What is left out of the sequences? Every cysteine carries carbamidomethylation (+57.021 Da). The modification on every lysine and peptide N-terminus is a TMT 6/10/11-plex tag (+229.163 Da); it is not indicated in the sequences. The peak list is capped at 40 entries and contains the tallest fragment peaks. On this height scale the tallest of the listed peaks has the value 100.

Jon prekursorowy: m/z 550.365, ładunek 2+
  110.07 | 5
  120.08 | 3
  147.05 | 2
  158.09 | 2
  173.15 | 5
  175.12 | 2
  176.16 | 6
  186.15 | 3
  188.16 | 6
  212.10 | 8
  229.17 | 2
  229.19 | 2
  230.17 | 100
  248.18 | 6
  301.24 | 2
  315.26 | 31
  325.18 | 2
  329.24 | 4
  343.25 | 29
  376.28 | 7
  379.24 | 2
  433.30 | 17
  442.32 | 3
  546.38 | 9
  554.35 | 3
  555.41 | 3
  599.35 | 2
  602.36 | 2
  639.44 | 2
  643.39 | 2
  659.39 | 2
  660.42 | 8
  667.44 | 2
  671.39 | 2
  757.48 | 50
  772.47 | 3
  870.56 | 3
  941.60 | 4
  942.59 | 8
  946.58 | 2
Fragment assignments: 230.17 intact tag, 315.26 a(1), 325.18 internal PAVG, 343.25 b(1), 376.28 y(1), 379.24 y(6) 2+, 433.30 y(2), 639.44 a(5), 643.39 y(5)-NH3, 660.42 y(5), 667.44 b(5), 757.48 y(6)
Call: IPAVGGK - 0.75
Observed mass: 1098.715 Da

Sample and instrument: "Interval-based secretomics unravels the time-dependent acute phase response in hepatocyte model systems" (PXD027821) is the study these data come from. The sample originates from Homo sapiens. Sample details: material: secretome (cell culture supernatant). The proteins underwent trypsin digestion. Measurements were performed with Q Exactive as the instrument.